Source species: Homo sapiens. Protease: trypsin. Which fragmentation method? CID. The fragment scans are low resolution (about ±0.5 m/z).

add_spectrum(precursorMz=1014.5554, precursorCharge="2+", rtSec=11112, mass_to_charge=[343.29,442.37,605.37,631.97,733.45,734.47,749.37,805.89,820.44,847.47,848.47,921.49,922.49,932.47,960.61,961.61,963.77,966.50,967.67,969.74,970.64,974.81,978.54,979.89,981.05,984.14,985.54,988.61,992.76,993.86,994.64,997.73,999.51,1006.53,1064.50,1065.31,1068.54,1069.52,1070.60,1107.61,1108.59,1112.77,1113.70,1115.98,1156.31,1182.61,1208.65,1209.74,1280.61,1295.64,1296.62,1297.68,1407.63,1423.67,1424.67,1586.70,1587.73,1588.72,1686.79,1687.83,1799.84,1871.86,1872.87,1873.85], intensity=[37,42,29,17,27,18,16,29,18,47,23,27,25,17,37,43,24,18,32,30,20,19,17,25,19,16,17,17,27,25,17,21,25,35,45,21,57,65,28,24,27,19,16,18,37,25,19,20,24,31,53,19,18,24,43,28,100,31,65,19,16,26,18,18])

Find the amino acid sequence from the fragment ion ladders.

For the precursor at m/z 1014.5554 in charge state 2+, the neutral mass is 2027.096 Da.

y series, reading in from the C-terminus, initial value water plus a proton (19.018):
y(n) 749.37: +730.35 = a gap of unknown composition
y(n) 820.44: +71.07 = A
y(n) 921.49: +101.05 = T
y(n) 1068.54: +147.05 = F
y(n) 1295.64: +227.10 = maybe A + R, or L/I + N, or Q + V; order not shown
y(n) 1423.67: +128.03 = Q
y(n) 1586.70: +163.03 = Y
From the final y ion to the full peptide (MH+): 441.40 = maybe D + P, or L/I + V, after taking off the terminal +229.16; order not shown

b ions: N-terminus first, starting mass one proton (1.007):
b1 343.29: +342.28 = L/I with the terminal +229.16
b2 442.37: +99.08 = V
b3 605.37: +163.00 = Y
b4 733.45: +128.08 = Q
b5 847.47: +114.02 = N
b6 960.61: +113.14 = L/I
b7 1107.61: +147.00 = F
b8 1208.65: +101.04 = T

From these steps alone: (tmt)-LVYQNLFTA[gap 730.35]. Leu and Ile weigh the same, so both are written L.

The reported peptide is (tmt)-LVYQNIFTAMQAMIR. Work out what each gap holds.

Gap 730.35 -> MQAMIR (730.362)
Whole peptide: calculated 2027.090 Da, measured 2027.096.

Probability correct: 99%
Peak identities: 749.37 = y(6) | 820.44 = y(7) +A | 921.49 = y(8) +T | 1068.54 = y(9) +F | 1295.64 = y(11) +NI | 1423.67 = y(12) +Q | 1586.70 = y(13) +Y | 343.29 = b(1) +(tmt)-L | 442.37 = b(2) +V | 605.37 = b(3) +Y | 733.45 = b(4) +Q | 847.47 = b(5) +N | 960.61 = b(6) +I | 1107.61 = b(7) +F | 1208.65 = b(8) +T | 1006.53 = prec-NH3++ | 848.47 = b(5) iso1